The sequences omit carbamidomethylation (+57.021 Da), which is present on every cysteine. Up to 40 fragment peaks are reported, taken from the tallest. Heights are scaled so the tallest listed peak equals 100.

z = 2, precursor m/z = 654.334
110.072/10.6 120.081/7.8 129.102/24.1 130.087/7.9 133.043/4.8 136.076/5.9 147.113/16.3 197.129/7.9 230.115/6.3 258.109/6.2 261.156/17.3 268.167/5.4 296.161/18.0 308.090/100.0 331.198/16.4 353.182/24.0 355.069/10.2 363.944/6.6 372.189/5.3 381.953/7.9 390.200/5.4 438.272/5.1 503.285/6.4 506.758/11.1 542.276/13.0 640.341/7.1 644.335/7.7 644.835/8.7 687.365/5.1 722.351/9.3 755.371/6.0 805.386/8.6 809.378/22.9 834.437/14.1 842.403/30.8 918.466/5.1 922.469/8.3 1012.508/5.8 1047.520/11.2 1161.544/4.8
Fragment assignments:
147.113 y1 +K
261.156 y2 +N
390.200 y3 +E
503.285 y4 +L
640.341 y5 +H
755.371 y6 +D
842.403 y7 +S
1012.508 y9 +GL
506.758 y9++
542.276 y10++ +A
296.161 b3 +[Gln->pyro-Glu]-QLA
353.182 b4 +G
805.386 b8
918.466 b9 +L
1047.520 b10 +E
129.102 y1-H2O
130.087 y1-NH3
372.189 y3-H2O
197.129 a2
268.167 a3
110.072 imm H
Peptide matches: {"[Gln->pyro-Glu]-QLAGLSDHLENK": "99%"}
Molecular formula: C56H90N16O20 | Share of listed intensity explained: 49% | Cleavages seen: 10 of 11 | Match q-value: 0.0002 | From protein: Phospholipase B-like (IscW_ISCW012107, B7QEB2) | Location: 189-200 | Protein's organism: Ixodes scapularis | Measured neutral mass: 1306.653 Da | Order not fixed by the main ion series: Q1-L2

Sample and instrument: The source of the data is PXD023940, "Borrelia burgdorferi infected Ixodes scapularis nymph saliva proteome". The sample: organism: Ixodes scapularis; material: saliva. Proteolysis: trypsin. Acquisition was done on Q Exactive.